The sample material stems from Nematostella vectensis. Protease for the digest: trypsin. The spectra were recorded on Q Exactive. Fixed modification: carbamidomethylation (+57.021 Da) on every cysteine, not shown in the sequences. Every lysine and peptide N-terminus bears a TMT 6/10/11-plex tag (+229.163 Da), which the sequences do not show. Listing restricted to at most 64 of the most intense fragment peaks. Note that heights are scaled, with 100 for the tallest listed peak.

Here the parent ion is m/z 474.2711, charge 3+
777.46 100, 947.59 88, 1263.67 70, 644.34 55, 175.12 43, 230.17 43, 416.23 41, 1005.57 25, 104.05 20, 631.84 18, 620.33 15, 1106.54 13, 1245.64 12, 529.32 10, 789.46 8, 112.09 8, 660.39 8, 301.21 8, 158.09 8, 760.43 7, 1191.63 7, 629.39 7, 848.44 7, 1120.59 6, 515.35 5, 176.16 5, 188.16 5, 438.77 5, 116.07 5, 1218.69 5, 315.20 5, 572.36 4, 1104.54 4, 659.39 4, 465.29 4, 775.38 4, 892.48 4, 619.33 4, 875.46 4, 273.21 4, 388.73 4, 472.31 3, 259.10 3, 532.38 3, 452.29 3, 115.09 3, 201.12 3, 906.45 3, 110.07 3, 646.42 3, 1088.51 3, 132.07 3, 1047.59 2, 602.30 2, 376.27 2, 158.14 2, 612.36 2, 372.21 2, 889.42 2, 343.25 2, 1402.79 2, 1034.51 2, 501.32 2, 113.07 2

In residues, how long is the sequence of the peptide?
It contains 8 residues.

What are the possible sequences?
ADIDMNKR
Reliability: confident
Also possible: none

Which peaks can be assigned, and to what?
m/z 777.46: y4
m/z 644.34: b4
m/z 175.12: y1
m/z 230.17: whole tag
m/z 416.23: b2
m/z 1005.57: y6
m/z 104.05: immonium M
m/z 529.32: b3
m/z 112.09: immonium R-NH3
m/z 301.21: b1
m/z 158.09: y1-NH3
m/z 760.43: y4-NH3
m/z 629.39: y3-NH3
m/z 1120.59: y7
m/z 515.35: y2-NH3
m/z 315.20: y3-NH3 2+
m/z 775.38: b5
m/z 892.48: y5
m/z 875.46: y5-NH3
m/z 273.21: a1
m/z 472.31: int(NK)
m/z 532.38: y2
m/z 646.42: y3
m/z 889.42: b6
m/z 501.32: a3

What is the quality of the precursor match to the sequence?
Taking 474.2709 as the calculated m/z, the error equals +0.3 ppm.